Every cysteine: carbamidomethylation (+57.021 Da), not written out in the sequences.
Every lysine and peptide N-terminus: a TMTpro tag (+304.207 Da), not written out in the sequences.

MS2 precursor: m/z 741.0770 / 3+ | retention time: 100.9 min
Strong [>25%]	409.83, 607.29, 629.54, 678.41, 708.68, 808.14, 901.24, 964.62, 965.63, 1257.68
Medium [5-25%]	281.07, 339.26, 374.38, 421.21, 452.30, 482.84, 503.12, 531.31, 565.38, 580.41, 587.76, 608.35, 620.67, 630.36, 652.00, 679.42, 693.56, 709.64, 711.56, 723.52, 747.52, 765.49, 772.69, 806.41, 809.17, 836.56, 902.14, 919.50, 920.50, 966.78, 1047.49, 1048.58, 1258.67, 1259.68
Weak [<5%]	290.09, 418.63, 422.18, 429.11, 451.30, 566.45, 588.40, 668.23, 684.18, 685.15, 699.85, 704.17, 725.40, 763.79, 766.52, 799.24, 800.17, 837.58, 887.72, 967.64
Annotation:
- y2 +DR, 290.09
- y3 +M, 421.21
- y4 +W, 607.29
- y6 +QA, 806.41
- y7 +L, 919.50
- y8 +Q, 1047.49
- y10 +PL, 1257.68
- y10++, 629.54
- y11++ +Q, 693.56
- b1 +F, 452.30
- b2 +L, 565.38
- b4 +LS, 765.49
- b5 +A, 836.56
- b6 +Q, 964.62
- b9++ +PLQ, 652.00
- b10++ +L, 708.68
- b12++ +QA, 808.14
- b13++ +W, 901.24
- b4-H2O, 747.52
- y5 or b3, 678.41
- b11++ or y13++, 772.69
- y3 iso1, 422.18
- b2 iso1, 566.45
- y4 iso1, 608.35
- b4 iso1, 766.52
- b5 iso1, 837.58
- y7 iso1, 920.50
- b6 iso1, 965.63
- y8 iso1, 1048.58
- y10 iso1, 1258.67
Putative peptide: FLLSAQPLQLQAWMDR [99%]
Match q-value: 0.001
Protein: Arrestin-C (ARR3, P36575)
Protein positions: 187-202
Protein's organism: Homo sapiens
Neutral mass: 2220.209 Da
Order not shown by the fragments: L3-S4, P7-L8, Q11-A12, D15-R16

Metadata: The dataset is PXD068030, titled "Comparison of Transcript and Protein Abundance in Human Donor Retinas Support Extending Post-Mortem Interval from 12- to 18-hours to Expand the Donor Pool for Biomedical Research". Origin (species): Homo sapiens. Sample conditions: material: retina (macular punch inferior to fovea); mixed in multiplex: post-mortem interval 12 h and 18 h, 7 donors; fraction: high pH fraction 40% acetonitrile. The digestion used trypsin. Acquisition: CID on Orbitrap Eclipse. Fragment tolerance: 0.5 m/z.